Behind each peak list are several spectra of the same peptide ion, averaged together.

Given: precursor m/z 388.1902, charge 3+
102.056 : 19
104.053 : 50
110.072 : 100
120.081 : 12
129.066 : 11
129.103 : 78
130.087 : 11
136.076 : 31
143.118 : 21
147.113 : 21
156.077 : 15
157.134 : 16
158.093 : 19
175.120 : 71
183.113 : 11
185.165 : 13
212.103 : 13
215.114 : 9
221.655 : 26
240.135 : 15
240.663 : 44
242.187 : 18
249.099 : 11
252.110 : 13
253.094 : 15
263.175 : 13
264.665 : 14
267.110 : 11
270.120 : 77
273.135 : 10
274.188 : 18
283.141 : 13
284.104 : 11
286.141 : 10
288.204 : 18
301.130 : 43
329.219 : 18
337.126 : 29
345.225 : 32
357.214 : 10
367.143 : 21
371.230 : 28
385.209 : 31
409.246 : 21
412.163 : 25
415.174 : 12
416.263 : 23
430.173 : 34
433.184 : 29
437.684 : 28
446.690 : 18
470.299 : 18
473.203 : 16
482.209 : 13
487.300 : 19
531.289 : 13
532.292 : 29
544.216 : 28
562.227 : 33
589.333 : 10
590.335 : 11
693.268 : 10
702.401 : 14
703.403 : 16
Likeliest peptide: LKEVMEYHN
Probability: 0.99
Modifications: none | Theoretical neutral mass: 1161.5488 Da | Backbone bonds with an ion: 6 of 8 | Protein match: Adenylosuccinate synthetase (purA, P0A7D4)
Fragment assignments: 110.072 imm(H), 270.120 y2, 104.053 imm(M), 430.173 EYH internal, 562.227 y4, 136.076 imm(Y), 433.184 y3, 544.216 y4-H2O, 371.230 b3, 412.163 EYH-H2O internal, 102.056 imm(E), 470.299 b4, 242.187 b2, 253.094 y2-NH3, 252.110 y2-H2O, 415.174 y3-H2O, 357.214 KEV internal, 693.268 y5

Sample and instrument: Biological source: Escherichia coli. Ion dissociation was performed by HCD.